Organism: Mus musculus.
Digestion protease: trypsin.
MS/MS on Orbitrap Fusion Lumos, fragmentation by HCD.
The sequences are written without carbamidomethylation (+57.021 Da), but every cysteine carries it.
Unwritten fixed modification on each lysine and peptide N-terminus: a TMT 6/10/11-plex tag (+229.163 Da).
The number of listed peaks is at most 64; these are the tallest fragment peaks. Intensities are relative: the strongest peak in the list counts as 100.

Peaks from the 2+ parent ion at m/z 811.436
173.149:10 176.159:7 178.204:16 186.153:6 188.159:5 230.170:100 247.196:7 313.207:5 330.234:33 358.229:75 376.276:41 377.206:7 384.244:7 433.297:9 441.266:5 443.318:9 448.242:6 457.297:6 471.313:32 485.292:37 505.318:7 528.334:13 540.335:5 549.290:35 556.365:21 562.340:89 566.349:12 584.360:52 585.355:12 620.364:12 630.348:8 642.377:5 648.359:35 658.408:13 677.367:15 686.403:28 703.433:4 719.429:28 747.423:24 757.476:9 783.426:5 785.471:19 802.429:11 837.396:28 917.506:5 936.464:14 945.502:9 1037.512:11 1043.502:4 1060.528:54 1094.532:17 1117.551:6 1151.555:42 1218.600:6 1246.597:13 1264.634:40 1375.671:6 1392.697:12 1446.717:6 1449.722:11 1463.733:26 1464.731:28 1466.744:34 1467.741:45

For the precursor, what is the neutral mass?
The neutral mass is 1620.857 Da, from (m/z − 1.00728) × 2.

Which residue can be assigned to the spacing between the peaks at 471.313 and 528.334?
The gap is 57.021, which matches glycine (G), residue mass 57.021.

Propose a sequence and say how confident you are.
QLGGTVCDGEK (almost certain)

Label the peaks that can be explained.
ion	m/z
tag ion	230.170
a_1	330.234
b_1	358.229
y_1	376.276
a_2	443.318
b_2	471.313
y_2	505.318
b_3	528.334
y_3	562.340
b_4	585.355
a_5	658.408
y_4	677.367
b_5	686.403
a_6	757.476
b_6	785.471
prec-H2O++	802.429
y_5	837.396
a_7	917.506
y_6	936.464
b_7	945.502
y_7	1037.512
b_8-NH3	1043.502
b_8	1060.528
y_8	1094.532
b_9	1117.551
y_9	1151.555
a_10	1218.600
b_10	1246.597
y_10	1264.634

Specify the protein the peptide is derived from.
Peroxisomal sarcosine oxidase (Pipox, Q9D826), residues 164 to 174.

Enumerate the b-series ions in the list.
b1, b2, b3, b4, b5, b6, b7, b8, b9 and b10.

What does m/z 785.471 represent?
m/z 785.471 corresponds to b_6, i.e. the first 6 residues (QLGGTV), charge 1+.